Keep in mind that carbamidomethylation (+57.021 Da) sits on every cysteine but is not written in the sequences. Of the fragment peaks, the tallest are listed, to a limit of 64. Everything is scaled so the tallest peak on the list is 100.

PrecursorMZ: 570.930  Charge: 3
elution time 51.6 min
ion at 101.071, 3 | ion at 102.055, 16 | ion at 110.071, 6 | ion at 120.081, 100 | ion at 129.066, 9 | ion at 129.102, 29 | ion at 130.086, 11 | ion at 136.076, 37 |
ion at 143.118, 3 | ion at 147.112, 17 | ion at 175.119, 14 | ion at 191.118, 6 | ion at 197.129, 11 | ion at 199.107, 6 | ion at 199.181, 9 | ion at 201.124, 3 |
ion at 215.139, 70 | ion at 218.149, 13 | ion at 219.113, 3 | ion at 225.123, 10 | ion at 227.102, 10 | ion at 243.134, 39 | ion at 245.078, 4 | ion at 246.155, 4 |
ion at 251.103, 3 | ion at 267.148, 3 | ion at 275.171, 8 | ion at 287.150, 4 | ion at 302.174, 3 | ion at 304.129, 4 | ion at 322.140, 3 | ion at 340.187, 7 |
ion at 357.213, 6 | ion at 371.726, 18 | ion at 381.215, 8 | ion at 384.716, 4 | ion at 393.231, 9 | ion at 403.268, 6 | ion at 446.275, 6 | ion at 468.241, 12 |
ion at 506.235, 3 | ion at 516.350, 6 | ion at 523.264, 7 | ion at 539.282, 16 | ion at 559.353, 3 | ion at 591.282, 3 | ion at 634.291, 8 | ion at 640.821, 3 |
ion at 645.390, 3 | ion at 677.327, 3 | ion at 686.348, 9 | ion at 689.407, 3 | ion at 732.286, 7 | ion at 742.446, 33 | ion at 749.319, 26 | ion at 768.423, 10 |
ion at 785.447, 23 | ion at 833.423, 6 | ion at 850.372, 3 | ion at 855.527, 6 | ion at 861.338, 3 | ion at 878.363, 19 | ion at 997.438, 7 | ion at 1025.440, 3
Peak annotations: 101.071 Q immonium; 102.055 E immonium; 120.081 F immonium; 129.102 y1-H2O; 130.086 y1-NH3; 136.076 Y immonium; 147.112 y1; 191.118 int FA-CO; 201.124 y2-NH3; 218.149 y2; 219.113 int FA; 245.078 int DE; 251.103 int SY; 287.150 b2-NH3; 304.129 int ASY-H2O; 322.140 int ASY; 381.215 y3; 468.241 y4; 506.235 b4; 539.282 y5; 634.291 b5; 686.348 y6; 732.286 b6-NH3; 749.319 b6; 833.423 y7; 850.372 a7; 861.338 b7-NH3; 878.363 b7; 997.438 a8; 1025.440 b8
Peptide call: FRDSQDEFFASYAK - 0.99
Modified residues: none
Calculated monoisotopic mass: 1709.7686 Da
Share of listed intensity explained: 51%
Backbone bonds with an ion: 10 of 13
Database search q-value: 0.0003
Source protein: Plant heme peroxidase family profile domain-containing protein (PHATRDRAFT_47395, B7G386)
Protein positions: 302-315
Observed mass: 1709.768 Da

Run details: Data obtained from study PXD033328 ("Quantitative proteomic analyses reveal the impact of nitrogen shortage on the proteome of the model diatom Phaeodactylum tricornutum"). The sample was prepared from Phaeodactylum tricornutum. Sample details: strain: Pt1 CCMP2561; material: cells; time: 7 days. The proteins underwent trypsin digestion. The spectra come from Q Exactive HF, and fragmentation was by HCD.